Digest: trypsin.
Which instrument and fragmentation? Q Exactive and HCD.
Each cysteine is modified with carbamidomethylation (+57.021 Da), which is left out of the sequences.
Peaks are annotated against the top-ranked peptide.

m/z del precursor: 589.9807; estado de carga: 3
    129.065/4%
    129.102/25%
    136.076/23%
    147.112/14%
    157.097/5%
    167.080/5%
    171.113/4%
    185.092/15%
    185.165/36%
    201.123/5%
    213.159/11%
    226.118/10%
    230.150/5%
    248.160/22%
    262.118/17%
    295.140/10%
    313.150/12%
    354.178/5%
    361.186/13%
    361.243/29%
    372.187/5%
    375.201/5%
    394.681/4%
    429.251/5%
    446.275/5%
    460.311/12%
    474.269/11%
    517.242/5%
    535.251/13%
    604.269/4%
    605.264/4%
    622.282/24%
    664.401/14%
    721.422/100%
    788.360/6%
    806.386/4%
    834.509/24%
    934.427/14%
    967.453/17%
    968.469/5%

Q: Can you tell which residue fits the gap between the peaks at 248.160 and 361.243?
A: Subtraction gives 113.083, which matches the residue mass of leucine or isoleucine (L/I) (113.084).

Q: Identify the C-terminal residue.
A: Lysine (K)

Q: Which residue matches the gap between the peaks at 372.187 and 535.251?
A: A residue mass of 163.063, that of tyrosine (Y), matches the observed gap of 163.064.

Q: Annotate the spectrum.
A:
ion	m/z
y1-H2O	129.102
immonium Y	136.076
y1	147.112
SP-CO internal	157.097
SP-H2O internal	167.080
IG internal	171.113
SP internal	185.092
VL-CO internal	185.165
VL internal	213.159
b2-H2O	226.118
y2-H2O	230.150
y2	248.160
GGF internal	262.118
PSQ-H2O internal	295.140
PSQ internal	313.150
b3-H2O	354.178
GGFV internal	361.186
y3	361.243
b3	372.187
IGGF internal	375.201
b7-H2O^2+	394.681
y4	460.311
b4-H2O	517.242
b4	535.251
b5-H2O	604.269
b5	622.282
y6	664.401
y7	721.422
b7-H2O	788.360
y8	834.509
b8	934.427

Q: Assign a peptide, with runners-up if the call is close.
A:
  DKQYSPSQIGGFVLTK, 0.99

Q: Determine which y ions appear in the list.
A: y1, y2, y3, y4, y6, y7 and y8.